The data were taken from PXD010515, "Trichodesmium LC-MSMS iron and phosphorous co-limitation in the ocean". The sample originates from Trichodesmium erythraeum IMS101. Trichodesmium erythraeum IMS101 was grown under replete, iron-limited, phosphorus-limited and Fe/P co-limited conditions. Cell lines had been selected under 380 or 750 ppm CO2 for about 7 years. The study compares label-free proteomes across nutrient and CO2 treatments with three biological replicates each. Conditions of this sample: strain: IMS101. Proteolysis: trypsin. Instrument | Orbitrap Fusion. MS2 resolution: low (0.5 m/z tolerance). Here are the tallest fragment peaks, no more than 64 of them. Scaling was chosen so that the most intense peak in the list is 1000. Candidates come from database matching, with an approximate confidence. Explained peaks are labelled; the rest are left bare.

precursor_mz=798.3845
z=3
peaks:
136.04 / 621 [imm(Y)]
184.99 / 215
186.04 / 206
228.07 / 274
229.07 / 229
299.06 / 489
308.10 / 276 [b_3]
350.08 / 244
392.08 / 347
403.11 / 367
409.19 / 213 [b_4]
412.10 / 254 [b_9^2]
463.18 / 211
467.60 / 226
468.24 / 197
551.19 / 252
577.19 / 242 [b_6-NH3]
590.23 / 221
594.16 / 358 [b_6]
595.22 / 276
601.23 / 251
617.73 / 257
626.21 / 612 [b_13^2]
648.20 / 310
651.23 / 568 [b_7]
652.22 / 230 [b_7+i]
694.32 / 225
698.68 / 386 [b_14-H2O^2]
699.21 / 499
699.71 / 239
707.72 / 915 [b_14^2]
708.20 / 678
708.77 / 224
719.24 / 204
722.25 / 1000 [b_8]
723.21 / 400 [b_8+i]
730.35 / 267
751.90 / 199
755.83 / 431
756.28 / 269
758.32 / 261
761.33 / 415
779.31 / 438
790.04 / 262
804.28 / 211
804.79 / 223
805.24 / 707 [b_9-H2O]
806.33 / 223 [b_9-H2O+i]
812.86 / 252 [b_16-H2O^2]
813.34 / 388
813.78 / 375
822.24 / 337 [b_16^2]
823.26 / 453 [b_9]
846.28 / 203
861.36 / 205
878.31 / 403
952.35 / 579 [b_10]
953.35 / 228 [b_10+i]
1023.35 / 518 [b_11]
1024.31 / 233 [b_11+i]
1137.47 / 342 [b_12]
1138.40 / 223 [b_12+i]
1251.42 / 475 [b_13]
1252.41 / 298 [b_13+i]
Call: HGITGQGATEANNYIDYAINALS
Est. probability: 0.99
Calculated mass: 2392.1295 Da
Precursor error: +0.9 ppm
Cleavages seen: 12 of 22
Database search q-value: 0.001
From protein: Phycocyanin, alpha subunit (Tery_5048, Q10UW8)
Position in protein: 140-162
Taxon: Trichodesmium erythraeum
Cleavage: one end was not made by the enzyme
Order taken from the database: H1-I3, G5-Q6, I15-D16, Y17-S23